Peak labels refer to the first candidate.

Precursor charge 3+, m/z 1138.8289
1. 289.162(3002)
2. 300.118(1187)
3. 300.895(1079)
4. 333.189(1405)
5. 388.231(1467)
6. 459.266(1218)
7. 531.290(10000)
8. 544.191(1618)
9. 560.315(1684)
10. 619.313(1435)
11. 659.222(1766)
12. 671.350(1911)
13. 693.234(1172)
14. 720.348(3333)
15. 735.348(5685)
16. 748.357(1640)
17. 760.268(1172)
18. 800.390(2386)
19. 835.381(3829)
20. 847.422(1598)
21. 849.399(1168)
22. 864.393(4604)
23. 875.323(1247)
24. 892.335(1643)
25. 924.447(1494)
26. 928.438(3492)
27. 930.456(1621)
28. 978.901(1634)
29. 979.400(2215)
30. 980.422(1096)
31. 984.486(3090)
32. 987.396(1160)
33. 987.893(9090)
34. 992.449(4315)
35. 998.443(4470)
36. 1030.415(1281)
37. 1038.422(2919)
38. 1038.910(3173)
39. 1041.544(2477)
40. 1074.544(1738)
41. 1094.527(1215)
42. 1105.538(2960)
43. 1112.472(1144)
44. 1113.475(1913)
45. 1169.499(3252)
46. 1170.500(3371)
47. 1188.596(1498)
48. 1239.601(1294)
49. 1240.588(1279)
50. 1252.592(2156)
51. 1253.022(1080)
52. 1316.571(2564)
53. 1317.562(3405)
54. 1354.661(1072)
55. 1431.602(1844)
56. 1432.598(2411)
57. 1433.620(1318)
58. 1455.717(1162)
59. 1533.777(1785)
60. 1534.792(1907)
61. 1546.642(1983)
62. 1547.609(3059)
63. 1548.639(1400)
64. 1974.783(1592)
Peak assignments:
ion	m/z
y2+ +NR	289.162
y3+ +V	388.231
y4+ +A	459.266
y5+ +T	560.315
y7+ +NC[+58.0055]	835.381
y8+ +Y	998.443
y9+ +N	1112.472
y10+ +G	1169.499
y11+ +F	1316.571
y12+ +D	1431.602
y13+ +N[+0.9840]	1546.642
y17+	1974.783
y17++	987.893
y18++ +T	1038.422
b11+	1239.601
y17-H2O++	978.901
b9-NH3+	980.422
internal-PDS	300.118
internal-PDSEN[+0.9840]	544.191
internal-PSASYL	619.313
y17-H2O++ isotope	979.400
y9+ isotope	1113.475
y10+ isotope	1170.500
y12+ isotope	1432.598
Match: IYNTPSASYLEVTPDSEN[+0.9840]DFGNYNC[+58.0055]TAVNR with an M+1 precursor (moderate, 65%); else IYN[+0.9840]TPSASYLEVTPDSEN[+0.9840]DFGNYNC[+58.0055]TAVNR (very weak, 20%)
Measured neutral mass: 3413.465 Da (M+1 peak)

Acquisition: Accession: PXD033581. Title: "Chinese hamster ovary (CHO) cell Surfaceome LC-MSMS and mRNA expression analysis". Taxonomy: Cricetulus griseus. Conditions of this sample: strain: CHO cells; material: cells; extract: cell surface capture N-glycopeptides (biotin hydrazide, streptavidin, PNGaseF release). enzyme=trypsin. Measurements were performed with Q Exactive HF-X as the instrument.